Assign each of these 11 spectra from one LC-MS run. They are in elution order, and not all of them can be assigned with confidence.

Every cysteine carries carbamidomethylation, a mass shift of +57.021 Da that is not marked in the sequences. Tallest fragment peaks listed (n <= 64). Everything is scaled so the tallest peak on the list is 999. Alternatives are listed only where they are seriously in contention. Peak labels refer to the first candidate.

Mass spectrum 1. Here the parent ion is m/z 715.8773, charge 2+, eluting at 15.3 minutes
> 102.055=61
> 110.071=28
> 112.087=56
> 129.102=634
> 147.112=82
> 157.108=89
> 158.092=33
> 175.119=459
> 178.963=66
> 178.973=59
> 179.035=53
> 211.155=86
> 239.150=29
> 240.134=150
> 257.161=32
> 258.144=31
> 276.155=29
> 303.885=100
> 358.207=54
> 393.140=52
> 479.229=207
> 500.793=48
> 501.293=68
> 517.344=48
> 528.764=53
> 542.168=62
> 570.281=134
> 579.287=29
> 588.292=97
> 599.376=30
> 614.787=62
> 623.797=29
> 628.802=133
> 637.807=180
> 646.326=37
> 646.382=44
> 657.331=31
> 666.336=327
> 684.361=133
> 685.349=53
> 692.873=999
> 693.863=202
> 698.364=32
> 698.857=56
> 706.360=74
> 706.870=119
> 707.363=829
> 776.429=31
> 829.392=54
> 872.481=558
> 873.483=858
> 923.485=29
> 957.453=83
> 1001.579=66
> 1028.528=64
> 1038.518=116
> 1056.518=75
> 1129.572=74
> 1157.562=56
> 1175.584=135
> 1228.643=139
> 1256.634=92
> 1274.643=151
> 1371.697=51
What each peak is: 110.071 -> H immonium | 112.087 -> R-NH3 immonium | 157.108 -> y1-H2O | 158.092 -> y1-NH3 | 175.119 -> y1 | 239.150 -> b2-NH3 | 257.161 -> y2-NH3 | 358.207 -> y3-NH3 | 479.229 -> b8^2+ | 528.764 -> b9^2+ | 570.281 -> b10-H2O^2+ | 579.287 -> b10^2+ | 588.292 -> y10^2+ | 666.336 -> b6 | 706.870 -> prec-H2O^2+ | 707.363 -> prec-NH3^2+ | 829.392 -> b7 | 923.485 -> y8 | 957.453 -> b8 | 1028.528 -> a9 | 1038.518 -> y9 | 1056.518 -> b9 | 1129.572 -> a10 | 1157.562 -> b10 | 1175.584 -> y10 | 1228.643 -> a11 | 1256.634 -> b11 | 1274.643 -> y11
Best candidate: RVHS[Formyl]GTYQVTVR
Conf.: favoured, 80%
Other contenders: RVHSGT[Formyl]YQVTVR (outside chance, 5%)
The site of the modification is ambiguous.
Taxon: Homo sapiens

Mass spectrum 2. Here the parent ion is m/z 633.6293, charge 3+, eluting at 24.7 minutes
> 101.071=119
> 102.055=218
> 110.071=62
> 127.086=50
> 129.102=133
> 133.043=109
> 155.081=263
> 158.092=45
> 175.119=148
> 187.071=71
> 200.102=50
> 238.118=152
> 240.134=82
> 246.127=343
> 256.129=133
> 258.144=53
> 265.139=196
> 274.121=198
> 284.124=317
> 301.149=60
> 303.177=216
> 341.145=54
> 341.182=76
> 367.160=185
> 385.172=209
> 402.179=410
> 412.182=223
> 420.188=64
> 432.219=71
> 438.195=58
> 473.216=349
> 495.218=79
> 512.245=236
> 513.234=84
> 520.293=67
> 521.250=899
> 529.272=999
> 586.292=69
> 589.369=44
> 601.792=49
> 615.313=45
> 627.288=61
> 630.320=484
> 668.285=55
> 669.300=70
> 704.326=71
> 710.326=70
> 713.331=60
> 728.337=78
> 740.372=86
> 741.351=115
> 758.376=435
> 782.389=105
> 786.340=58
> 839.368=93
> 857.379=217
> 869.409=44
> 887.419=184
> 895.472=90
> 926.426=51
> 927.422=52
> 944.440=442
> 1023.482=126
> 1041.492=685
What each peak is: 101.071 -> Q immonium | 102.055 -> E immonium | 127.086 -> internal-PG-CO | 133.043 -> a1 | 155.081 -> internal-PG | 158.092 -> y1-NH3 | 175.119 -> y1 | 187.071 -> internal-GE | 200.102 -> internal-QA | 238.118 -> internal-PGT-H2O | 246.127 -> a2 | 256.129 -> internal-PGT | 265.139 -> y5^2+ | 274.121 -> b2 | 284.124 -> internal-EPG | 303.177 -> y3 | 385.172 -> internal-PGTE | 402.179 -> b3 | 412.182 -> internal-PGEQ | 432.219 -> y4 | 473.216 -> b4 | 512.245 -> y5-NH3 | 521.250 -> y10^2+ | 529.272 -> y5 | 627.288 -> b6 | 630.320 -> y6 | 704.326 -> y14-H2O^2+ | 710.326 -> b7-H2O | 713.331 -> y14^2+ | 728.337 -> b7 | 740.372 -> y7-H2O | 741.351 -> y7-NH3 | 758.376 -> y7 | 839.368 -> b8-H2O | 857.379 -> b8 | 887.419 -> y8 | 926.426 -> y9-H2O | 927.422 -> y9-NH3 | 944.440 -> y9 | 1023.482 -> y10-H2O | 1041.492 -> y10
Best candidate: CLQAPGTEPGEQTPEGAR at M+1
Conf.: secure, 99%
PTMs: only the fixed ones; Chemical formula: C77H124N24O30S; Explained intensity: 85%; Taxon: Homo sapiens; Residues the ladder does not order: C1-L2, P5-G6, G16-A17

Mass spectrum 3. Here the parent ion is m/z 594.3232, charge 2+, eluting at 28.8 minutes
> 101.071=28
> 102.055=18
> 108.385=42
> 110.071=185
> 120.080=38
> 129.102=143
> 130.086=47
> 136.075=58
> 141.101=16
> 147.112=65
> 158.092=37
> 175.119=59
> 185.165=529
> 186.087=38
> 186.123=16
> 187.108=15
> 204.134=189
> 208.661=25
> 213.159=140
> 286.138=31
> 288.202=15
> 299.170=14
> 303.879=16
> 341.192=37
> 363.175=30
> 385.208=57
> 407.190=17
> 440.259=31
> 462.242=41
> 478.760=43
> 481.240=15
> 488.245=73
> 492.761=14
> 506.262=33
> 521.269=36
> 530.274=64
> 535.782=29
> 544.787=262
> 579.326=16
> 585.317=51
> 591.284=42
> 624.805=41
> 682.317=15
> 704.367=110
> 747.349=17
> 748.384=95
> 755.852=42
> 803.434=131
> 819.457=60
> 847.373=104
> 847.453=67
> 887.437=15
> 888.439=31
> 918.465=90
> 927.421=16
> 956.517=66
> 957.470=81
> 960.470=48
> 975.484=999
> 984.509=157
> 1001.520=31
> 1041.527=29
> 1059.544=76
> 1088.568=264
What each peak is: 110.071 -> H immonium | 129.102 -> y1-H2O | 130.086 -> y1-NH3 | 147.112 -> y1 | 185.165 -> a2 | 186.123 -> y2-H2O | 187.108 -> y2-NH3 | 204.134 -> y2 | 213.159 -> b2 | 286.138 -> internal-LGD | 341.192 -> y3 | 385.208 -> b4 | 440.259 -> y4 | 488.245 -> y9^2+ | 492.761 -> b9^2+ | 521.269 -> b10^2+ | 535.782 -> y10-H2O^2+ | 544.787 -> y10^2+ | 585.317 -> prec-H2O^2+ | 591.284 -> y5 | 704.367 -> y6 | 748.384 -> b7 | 803.434 -> y7 | 819.457 -> a8 | 847.453 -> b8 | 918.465 -> y8 | 956.517 -> a9 | 957.470 -> y9-H2O | 975.484 -> y9 | 984.509 -> b9 | 1041.527 -> b10 | 1088.568 -> y10
Best candidate: VLGDVIEVHGK plus a sodium ion in place of a proton (+21.982 Da), site not determined
Conf.: probable, 90%
Taxon: Homo sapiens

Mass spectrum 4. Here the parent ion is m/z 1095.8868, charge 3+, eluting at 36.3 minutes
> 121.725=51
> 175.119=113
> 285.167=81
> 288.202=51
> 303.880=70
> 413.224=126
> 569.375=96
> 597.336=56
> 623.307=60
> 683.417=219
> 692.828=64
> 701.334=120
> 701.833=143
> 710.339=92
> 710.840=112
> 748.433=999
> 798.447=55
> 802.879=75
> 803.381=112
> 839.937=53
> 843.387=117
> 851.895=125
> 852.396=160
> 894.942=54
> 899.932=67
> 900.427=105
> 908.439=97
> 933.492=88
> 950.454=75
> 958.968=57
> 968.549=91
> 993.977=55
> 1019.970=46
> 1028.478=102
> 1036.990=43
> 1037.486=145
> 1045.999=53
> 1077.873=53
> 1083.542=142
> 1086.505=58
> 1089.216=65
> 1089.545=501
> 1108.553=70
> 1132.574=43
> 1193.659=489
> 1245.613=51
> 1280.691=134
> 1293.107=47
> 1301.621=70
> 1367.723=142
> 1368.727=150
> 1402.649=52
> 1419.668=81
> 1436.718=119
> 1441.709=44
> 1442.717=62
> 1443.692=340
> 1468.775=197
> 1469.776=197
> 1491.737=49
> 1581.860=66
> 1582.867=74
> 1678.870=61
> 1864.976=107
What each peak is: 175.119 -> y1 | 285.167 -> b2 | 288.202 -> y2 | 413.224 -> b3 | 569.375 -> y5 | 597.336 -> y11^2+ | 623.307 -> b11^2+ | 683.417 -> y6 | 701.334 -> b13-H2O^2+ | 701.833 -> b13-NH3^2+ | 710.339 -> b13^2+ | 710.840 -> b13^2+ isotope | 798.447 -> y7 | 843.387 -> b16-NH3^2+ | 851.895 -> b16^2+ | 852.396 -> b16^2+ isotope | 899.932 -> b17-NH3^2+ | 900.427 -> b17-NH3^2+ isotope | 908.439 -> b17^2+ | 950.454 -> b18-NH3^2+ | 958.968 -> b18^2+ | 968.549 -> y9 | 1036.990 -> b20-H2O^2+ | 1037.486 -> b20-NH3^2+ | 1045.999 -> b20^2+ | 1089.216 -> prec-H2O^3+ | 1089.545 -> prec-NH3^3+ | 1108.553 -> b10 | 1193.659 -> y11 | 1245.613 -> b11 | 1280.691 -> y12 | 1367.723 -> y13 | 1368.727 -> y13 isotope | 1402.649 -> b13-NH3 | 1419.668 -> b13 | 1468.775 -> y14 | 1469.776 -> y14 isotope | 1491.737 -> y29-NH3^2+ | 1581.860 -> y15 | 1582.867 -> y15 isotope | 1864.976 -> y18
Best candidate: QRQPPGTQQSHSSPGEITSSPQGLDNPALLR at M+2
Conf.: secure, 99%
PTMs: none; Chemical formula: C137H223N45O49; Explained intensity: 63%; Taxon: Homo sapiens; Residues the ladder does not order: Q1-R2, P4-S10, P14-E16, P21-Q22, G23-L24, P27-L29

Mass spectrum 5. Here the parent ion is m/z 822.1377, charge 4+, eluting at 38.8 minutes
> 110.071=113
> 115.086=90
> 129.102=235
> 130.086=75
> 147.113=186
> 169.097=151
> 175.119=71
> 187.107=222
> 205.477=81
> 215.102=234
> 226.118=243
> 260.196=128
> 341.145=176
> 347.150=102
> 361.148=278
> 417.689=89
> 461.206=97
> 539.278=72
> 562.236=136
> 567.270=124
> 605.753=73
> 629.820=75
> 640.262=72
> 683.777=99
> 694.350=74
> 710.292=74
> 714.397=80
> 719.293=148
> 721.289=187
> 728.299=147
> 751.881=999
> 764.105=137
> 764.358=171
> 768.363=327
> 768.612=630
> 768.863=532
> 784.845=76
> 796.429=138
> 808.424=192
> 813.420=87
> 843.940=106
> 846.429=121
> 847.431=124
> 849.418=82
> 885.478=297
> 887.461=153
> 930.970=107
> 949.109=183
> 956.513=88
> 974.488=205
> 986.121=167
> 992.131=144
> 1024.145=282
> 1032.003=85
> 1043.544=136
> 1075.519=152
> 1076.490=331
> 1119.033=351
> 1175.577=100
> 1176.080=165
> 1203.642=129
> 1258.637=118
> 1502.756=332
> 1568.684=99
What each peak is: 110.071 -> H immonium | 129.102 -> y1-H2O | 130.086 -> y1-NH3 | 147.113 -> y1 | 169.097 -> internal-AP | 187.107 -> a2 | 215.102 -> b2 | 226.118 -> internal-PQ | 260.196 -> y2 | 341.145 -> internal-DPQ | 629.820 -> y11^2+ | 694.350 -> y12-H2O^2+ | 751.881 -> y13^2+ | 768.363 -> y29^4+ | 768.612 -> y29^4+ isotope | 768.863 -> y29^4+ 2nd isotope | 808.424 -> y14^2+ | 843.940 -> y15^2+ | 885.478 -> y7 | 887.461 -> y16^2+ | 930.970 -> y17^2+ | 949.109 -> y27^3+ | 956.513 -> y8 | 974.488 -> y18^2+ | 1024.145 -> y29^3+ | 1032.003 -> y19^2+ | 1043.544 -> y9 | 1075.519 -> y20^2+ | 1119.033 -> y21^2+ | 1175.577 -> y22^2+ | 1176.080 -> y22^2+ isotope | 1258.637 -> y11 | 1502.756 -> y13
Best candidate: VDPQDGEGHLSSDSSSALPFSQSAPQRDELK at M+1
Conf.: secure, 99%
PTMs: none; Chemical formula: C137H214N40O54; Explained intensity: 66%; Taxon: Homo sapiens; Residues the ladder does not order: V1-D2, P3-Q4, D5-H9, P19-F20, S21-Q22, P25-E29

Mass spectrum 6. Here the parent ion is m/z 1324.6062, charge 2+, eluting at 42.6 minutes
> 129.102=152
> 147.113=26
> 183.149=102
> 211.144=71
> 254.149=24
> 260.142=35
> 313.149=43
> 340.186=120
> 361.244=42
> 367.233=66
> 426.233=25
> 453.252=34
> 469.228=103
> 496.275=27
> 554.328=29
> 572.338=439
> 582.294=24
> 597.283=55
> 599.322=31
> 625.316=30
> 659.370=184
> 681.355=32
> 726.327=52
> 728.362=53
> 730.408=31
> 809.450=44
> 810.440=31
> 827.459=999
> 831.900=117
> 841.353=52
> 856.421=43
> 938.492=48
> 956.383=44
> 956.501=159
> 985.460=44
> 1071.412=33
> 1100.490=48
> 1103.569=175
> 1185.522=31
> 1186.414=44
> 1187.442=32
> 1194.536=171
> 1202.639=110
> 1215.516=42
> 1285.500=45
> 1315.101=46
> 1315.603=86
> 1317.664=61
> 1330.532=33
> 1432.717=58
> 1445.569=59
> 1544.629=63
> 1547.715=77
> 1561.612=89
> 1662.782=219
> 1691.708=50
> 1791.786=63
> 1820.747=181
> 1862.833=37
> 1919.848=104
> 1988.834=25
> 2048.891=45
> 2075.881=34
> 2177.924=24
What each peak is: 129.102 -> y1-H2O | 147.113 -> y1 | 183.149 -> internal-PI-CO | 211.144 -> internal-PI | 260.142 -> b2 | 313.149 -> internal-PNT | 340.186 -> internal-PIE | 361.244 -> y3 | 426.233 -> internal-PNTL | 453.252 -> b4-NH3 | 469.228 -> internal-PIEE | 554.328 -> y5-H2O | 572.338 -> y5 | 582.294 -> b5-NH3 | 597.283 -> internal-PIEEGA | 599.322 -> b5 | 659.370 -> y6 | 728.362 -> b6 | 730.408 -> y7 | 809.450 -> y8-H2O | 810.440 -> y8-NH3 | 827.459 -> y8 | 856.421 -> b8 | 938.492 -> y9-H2O | 956.501 -> y9 | 985.460 -> b9 | 1100.490 -> b10 | 1103.569 -> y10 | 1202.639 -> y11 | 1215.516 -> b11 | 1315.101 -> prec-H2O^2+ | 1315.603 -> prec-H2O^2+ isotope | 1317.664 -> y12 | 1330.532 -> b12 | 1445.569 -> b13 | 1544.629 -> b14 | 1547.715 -> y14 | 1691.708 -> b15 | 1791.786 -> y16 | 1820.747 -> b16 | 1862.833 -> y17 | 1919.848 -> y18 | 1988.834 -> b18 | 2048.891 -> y19 | 2075.881 -> b19 | 2177.924 -> y20
Best candidate: MKPIEEGAEDDDDVFEPASPNTLK at M+1
Conf.: secure, 99%
PTMs: none; Chemical formula: C113H175N27O44S; Explained intensity: 79%; Taxon: Homo sapiens; Residues the ladder does not order: M1-K2, P3-I4, P20-N21, T22-L23

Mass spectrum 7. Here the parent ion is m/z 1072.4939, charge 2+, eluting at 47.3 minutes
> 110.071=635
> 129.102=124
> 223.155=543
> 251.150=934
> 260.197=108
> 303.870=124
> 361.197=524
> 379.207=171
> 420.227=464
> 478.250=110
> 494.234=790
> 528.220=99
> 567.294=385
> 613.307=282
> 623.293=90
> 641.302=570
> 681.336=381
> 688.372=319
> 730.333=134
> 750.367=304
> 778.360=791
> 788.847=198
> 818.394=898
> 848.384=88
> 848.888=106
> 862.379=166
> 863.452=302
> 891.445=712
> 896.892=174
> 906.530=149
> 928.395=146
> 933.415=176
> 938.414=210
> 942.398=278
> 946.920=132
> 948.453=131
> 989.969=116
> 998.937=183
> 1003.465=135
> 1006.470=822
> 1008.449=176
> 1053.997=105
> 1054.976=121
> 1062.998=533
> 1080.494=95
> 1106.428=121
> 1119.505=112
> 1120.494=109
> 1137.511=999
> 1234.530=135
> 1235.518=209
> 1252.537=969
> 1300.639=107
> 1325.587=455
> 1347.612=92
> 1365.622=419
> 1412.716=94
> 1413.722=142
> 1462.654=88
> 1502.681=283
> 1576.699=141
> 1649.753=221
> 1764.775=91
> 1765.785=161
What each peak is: 110.071 -> H immonium | 129.102 -> y1-H2O | 223.155 -> a2 | 251.150 -> b2 | 260.197 -> y2 | 361.197 -> b3-H2O | 379.207 -> b3 | 420.227 -> y3 | 494.234 -> b4 | 528.220 -> internal-QDFH | 567.294 -> y4 | 613.307 -> a5 | 623.293 -> b5-H2O | 641.302 -> b5 | 681.336 -> y5 | 750.367 -> a6 | 778.360 -> b6 | 788.847 -> b13^2+ | 818.394 -> y6 | 862.379 -> b14^2+ | 863.452 -> a7 | 891.445 -> b7 | 933.415 -> y7 | 938.414 -> y15-NH3^2+ | 942.398 -> b15^2+ | 946.920 -> y15^2+ | 998.937 -> b16^2+ | 1003.465 -> y16^2+ | 1006.470 -> b8 | 1080.494 -> y8 | 1119.505 -> y9-H2O | 1120.494 -> y9-NH3 | 1137.511 -> y9 | 1234.530 -> y10-H2O | 1235.518 -> y10-NH3 | 1252.537 -> y10 | 1325.587 -> b11 | 1347.612 -> y11-H2O | 1365.622 -> y11 | 1462.654 -> b12 | 1502.681 -> y12 | 1576.699 -> b13 | 1649.753 -> y13 | 1764.775 -> y14 | 1765.785 -> y14 isotope
Best candidate: HLQDFHLN[Deamidated]GFDHNFCLK at M+1
Conf.: probable, 90%
PTMs: deamidation on N8; Chemical formula: C97H135N27O27S; Explained intensity: 84%; Taxon: Homo sapiens; Residues the ladder does not order: none

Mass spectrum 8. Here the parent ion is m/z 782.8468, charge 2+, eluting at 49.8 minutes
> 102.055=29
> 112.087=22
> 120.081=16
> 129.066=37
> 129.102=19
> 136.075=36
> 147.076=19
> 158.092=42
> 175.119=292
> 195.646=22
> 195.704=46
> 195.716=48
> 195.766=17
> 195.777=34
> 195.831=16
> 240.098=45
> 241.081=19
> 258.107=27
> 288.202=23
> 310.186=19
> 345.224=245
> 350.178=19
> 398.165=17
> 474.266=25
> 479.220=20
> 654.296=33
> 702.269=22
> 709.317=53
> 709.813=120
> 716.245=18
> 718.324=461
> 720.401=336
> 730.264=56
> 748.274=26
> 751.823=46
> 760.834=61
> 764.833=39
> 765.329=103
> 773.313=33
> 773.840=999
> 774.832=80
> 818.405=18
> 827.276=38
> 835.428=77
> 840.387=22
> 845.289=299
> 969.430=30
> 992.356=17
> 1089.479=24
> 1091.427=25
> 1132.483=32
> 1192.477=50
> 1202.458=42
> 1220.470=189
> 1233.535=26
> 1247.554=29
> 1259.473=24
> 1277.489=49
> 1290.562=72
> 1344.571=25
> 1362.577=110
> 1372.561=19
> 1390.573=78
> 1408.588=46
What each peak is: -
Best candidate: no confident match

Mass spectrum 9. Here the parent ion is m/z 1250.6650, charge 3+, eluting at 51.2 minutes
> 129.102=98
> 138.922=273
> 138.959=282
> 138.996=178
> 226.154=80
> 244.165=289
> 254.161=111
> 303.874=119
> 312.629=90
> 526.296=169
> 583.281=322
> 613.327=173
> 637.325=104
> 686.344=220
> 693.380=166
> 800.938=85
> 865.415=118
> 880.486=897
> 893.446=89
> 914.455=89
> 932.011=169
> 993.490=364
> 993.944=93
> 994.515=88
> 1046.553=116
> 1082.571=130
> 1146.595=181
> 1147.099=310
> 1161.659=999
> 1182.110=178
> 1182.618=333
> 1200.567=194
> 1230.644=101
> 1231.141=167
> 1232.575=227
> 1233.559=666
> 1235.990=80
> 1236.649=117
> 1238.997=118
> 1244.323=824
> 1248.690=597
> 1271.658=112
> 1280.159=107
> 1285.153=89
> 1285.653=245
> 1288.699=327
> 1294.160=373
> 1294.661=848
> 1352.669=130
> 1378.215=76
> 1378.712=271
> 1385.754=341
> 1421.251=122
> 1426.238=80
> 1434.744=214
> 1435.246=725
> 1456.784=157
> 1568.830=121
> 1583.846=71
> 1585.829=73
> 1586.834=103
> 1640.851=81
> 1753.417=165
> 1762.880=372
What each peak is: 129.102 -> y1-H2O | 226.154 -> y2-H2O | 244.165 -> y2 | 254.161 -> b2 | 526.296 -> y5 | 583.281 -> b5 | 613.327 -> y6 | 693.380 -> b13^2+ | 865.415 -> b8 | 880.486 -> y9 | 1046.553 -> b19^2+ | 1146.595 -> b21^2+ | 1147.099 -> b21^2+ isotope | 1161.659 -> y12 | 1182.110 -> b22^2+ | 1182.618 -> b22^2+ isotope | 1230.644 -> y24^2+ | 1231.141 -> y24^2+ isotope | 1244.323 -> prec-NH3^3+ | 1248.690 -> y13 | 1271.658 -> b12-NH3 | 1280.159 -> y25^2+ | 1285.153 -> b24-H2O^2+ | 1285.653 -> b24-NH3^2+ | 1288.699 -> b12 | 1294.160 -> b24^2+ | 1294.661 -> b24^2+ isotope | 1378.215 -> b26^2+ | 1378.712 -> b26^2+ isotope | 1385.754 -> b13 | 1426.238 -> b27-NH3^2+ | 1434.744 -> b27^2+ | 1435.246 -> b27^2+ isotope | 1456.784 -> y15 | 1585.829 -> y16 | 1586.834 -> y16 isotope
Best candidate: RPEAEPGQKPVVPTLYVTEAEAHSPALPGLSGPQPK at M+2
Conf.: secure, 99%
PTMs: none; Chemical formula: C168H267N45O52; Explained intensity: 68%; Taxon: Homo sapiens; Residues the ladder does not order: R1-P2, E3-E5, P6-Q8, K9-V11, T14-E19, P25-A26, P28-L30, G32-Q34, P35-K36

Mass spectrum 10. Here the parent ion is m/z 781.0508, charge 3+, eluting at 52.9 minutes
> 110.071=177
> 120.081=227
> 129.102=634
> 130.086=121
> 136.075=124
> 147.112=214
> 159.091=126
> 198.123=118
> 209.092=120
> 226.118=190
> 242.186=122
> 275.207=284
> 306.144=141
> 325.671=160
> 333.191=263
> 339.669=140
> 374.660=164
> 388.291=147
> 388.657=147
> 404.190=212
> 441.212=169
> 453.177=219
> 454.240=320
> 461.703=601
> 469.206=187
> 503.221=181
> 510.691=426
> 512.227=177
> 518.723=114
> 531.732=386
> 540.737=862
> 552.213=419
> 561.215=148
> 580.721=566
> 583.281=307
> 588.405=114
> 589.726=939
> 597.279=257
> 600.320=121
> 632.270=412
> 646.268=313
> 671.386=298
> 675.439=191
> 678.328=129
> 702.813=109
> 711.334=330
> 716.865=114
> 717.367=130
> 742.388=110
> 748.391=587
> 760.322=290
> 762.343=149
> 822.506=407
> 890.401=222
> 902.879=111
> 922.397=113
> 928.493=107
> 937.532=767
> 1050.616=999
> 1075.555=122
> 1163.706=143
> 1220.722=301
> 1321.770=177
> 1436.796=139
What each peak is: 110.071 -> H immonium | 120.081 -> F immonium | 129.102 -> y1-H2O | 130.086 -> y1-NH3 | 147.112 -> y1 | 242.186 -> internal-LK | 275.207 -> y2 | 339.669 -> b6-H3PO4^2+ | 388.291 -> y3 | 388.657 -> b6^2+ | 404.190 -> b7-H3PO4^2+ | 453.177 -> b7^2+ | 454.240 -> b4-H3PO4 | 461.703 -> b8-H3PO4^2+ | 510.691 -> b8^2+ | 512.227 -> b9-H3PO4^2+ | 540.737 -> b10-H3PO4^2+ | 552.213 -> b4 | 561.215 -> b9^2+ | 580.721 -> b10-H2O^2+ | 588.405 -> y5 | 589.726 -> b10^2+ | 597.279 -> b11-H3PO4^2+ | 646.268 -> b11^2+ | 675.439 -> y6 | 678.328 -> b6-H3PO4 | 702.813 -> b12^2+ | 711.334 -> b13-H3PO4^2+ | 748.391 -> prec-H3PO4^3+ | 760.322 -> b13^2+ | 822.506 -> y7 | 922.397 -> b8-H3PO4 | 937.532 -> y8 | 1050.616 -> y9 | 1163.706 -> y10 | 1220.722 -> y11 | 1321.770 -> y12 | 1436.796 -> y13
Best candidate: RIS[Phospho]DSHEDTGILDFSSLLKK
Conf.: favoured, 80%
Other contenders: RISDS[Phospho]HEDTGILDFSSLLKK (outside chance, 15%)
The site of the modification is ambiguous.
Taxon: Homo sapiens

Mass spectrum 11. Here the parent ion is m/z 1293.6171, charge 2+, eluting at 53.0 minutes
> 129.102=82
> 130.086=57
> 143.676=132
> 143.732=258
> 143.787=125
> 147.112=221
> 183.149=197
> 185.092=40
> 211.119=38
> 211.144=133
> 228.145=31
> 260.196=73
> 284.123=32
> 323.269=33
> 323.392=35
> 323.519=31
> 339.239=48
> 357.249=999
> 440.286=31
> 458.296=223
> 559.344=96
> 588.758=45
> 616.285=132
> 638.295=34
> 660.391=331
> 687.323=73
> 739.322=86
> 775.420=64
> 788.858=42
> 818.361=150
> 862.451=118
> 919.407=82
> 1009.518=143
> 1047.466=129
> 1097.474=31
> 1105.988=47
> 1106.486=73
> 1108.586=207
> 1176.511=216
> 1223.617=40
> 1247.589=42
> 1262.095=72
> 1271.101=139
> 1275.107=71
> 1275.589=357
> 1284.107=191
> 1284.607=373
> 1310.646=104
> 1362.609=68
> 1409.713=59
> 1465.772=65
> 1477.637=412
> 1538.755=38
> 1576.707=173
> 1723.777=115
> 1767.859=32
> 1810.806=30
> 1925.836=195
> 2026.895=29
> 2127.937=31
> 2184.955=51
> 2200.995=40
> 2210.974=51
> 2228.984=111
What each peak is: 129.102 -> y1-H2O | 130.086 -> y1-NH3 | 147.112 -> y1 | 183.149 -> internal-PI-CO | 211.119 -> b2-NH3 | 211.144 -> internal-PI | 228.145 -> b2 | 260.196 -> y2 | 339.239 -> y3-H2O | 357.249 -> y3 | 440.286 -> y4-H2O | 458.296 -> y4 | 559.344 -> y5 | 616.285 -> b5 | 638.295 -> b11^2+ | 660.391 -> y6 | 687.323 -> b6 | 739.322 -> b13^2+ | 775.420 -> y7 | 788.858 -> b14^2+ | 818.361 -> b7 | 862.451 -> y8 | 919.407 -> b8 | 1009.518 -> y9 | 1047.466 -> b9 | 1105.988 -> b20-H2O^2+ | 1106.486 -> b20-NH3^2+ | 1108.586 -> y10 | 1176.511 -> b10 | 1223.617 -> y11 | 1247.589 -> a11 | 1275.589 -> b11 | 1284.107 -> prec-H2O^2+ | 1284.607 -> prec-NH3^2+ | 1310.646 -> y12 | 1362.609 -> b12 | 1409.713 -> y13 | 1477.637 -> b13 | 1538.755 -> y14 | 1576.707 -> b14 | 1723.777 -> b15 | 1767.859 -> y16 | 1810.806 -> b16 | 1925.836 -> b17 | 2026.895 -> b18 | 2127.937 -> b19 | 2200.995 -> a20 | 2210.974 -> b20-H2O | 2228.984 -> b20
Best candidate: ARMQEAMTQEVSDVFSDTTTPIK at M+1
Conf.: secure, 99%
PTMs: none; Chemical formula: C108H177N29O40S2; Explained intensity: 85%; Taxon: Homo sapiens; Residues the ladder does not order: A1-R2, M3-E5

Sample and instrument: Sample species: Homo sapiens. Deep label-free proteomics of cardiac biopsies taken during mitral valve surgery from patients with mitral valve regurgitation and dilated left atrium but no atrial fibrillation, comparing right atrium, left atrium and left ventricle. These runs cover only right atrial biopsies from three individuals, each pre-fractionated into 12 high-pH fractions. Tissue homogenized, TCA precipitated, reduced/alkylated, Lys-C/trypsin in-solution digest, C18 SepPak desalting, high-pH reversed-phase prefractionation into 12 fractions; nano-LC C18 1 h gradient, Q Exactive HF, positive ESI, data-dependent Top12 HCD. Sample conditions: material: right atrium biopsy; clinical group: mitral valve regurgitation; fraction: 12. Cleavage enzyme: trypsin. The method of fragmentation was HCD.